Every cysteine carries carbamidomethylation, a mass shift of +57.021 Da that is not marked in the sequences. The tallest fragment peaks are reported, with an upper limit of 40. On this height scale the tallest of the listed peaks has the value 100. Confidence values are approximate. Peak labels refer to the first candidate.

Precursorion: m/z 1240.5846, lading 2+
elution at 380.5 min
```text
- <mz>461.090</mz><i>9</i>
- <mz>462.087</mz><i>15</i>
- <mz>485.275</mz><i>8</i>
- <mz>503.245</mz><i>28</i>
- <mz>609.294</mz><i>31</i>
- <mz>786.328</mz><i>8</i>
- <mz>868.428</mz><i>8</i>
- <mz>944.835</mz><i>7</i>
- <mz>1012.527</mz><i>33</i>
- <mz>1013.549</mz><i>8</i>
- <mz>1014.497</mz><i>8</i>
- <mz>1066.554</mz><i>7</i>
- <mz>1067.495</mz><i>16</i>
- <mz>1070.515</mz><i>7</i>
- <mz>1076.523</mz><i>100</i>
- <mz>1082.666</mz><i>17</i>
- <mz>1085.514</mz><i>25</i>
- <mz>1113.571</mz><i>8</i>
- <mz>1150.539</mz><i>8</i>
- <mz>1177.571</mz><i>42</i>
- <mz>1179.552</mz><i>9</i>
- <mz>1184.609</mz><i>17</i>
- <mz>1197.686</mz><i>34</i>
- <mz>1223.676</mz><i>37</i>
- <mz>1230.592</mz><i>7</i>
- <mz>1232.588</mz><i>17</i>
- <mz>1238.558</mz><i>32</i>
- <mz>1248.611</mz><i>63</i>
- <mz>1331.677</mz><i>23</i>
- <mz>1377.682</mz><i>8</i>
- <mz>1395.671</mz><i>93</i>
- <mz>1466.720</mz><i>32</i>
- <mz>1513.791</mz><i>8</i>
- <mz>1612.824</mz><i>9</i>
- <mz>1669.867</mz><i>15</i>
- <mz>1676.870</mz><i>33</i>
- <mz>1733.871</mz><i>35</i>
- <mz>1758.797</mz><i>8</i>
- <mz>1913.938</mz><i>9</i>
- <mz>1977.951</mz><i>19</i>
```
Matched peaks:
503.25,b5+
609.29,y5+
786.33,b8-H2O+
1012.53,y9-CH4SO+
1067.50,b11-H2O+
1076.52,y9+
1085.51,b11+
1113.57,y10-CH4SO+
1177.57,y10+
1184.61,y11-CH4SO+
1230.59,y11-H2O+
1232.59,b12+
1248.61,y11+
1331.68,y12-CH4SO+
1377.68,y12-H2O+
1395.67,y12+
1466.72,y13+
1669.87,y16-CH4SO+
1676.87,y15+
1733.87,y16+
1758.80,b17+
1913.94,y18-CH4SO+
1977.95,y18+
Top candidate: TSSNIDEGPLAFATPEQISM(+15.99)DLK
Confidence: 90%
Modifications: oxidation on M20; Chemical formula: C106H170N26O40S; Intensity explained: 74%; Source protein: ATP-dependent RNA helicase A (DHX9, Q08211); Residues: 343-365; Organism: Homo sapiens; Stretches of unproven order: T1-I5, D6-E7, P9-L10, P15-Q17, S19-K23

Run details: This one is from Homo sapiens. Fragmentation was done with HCD.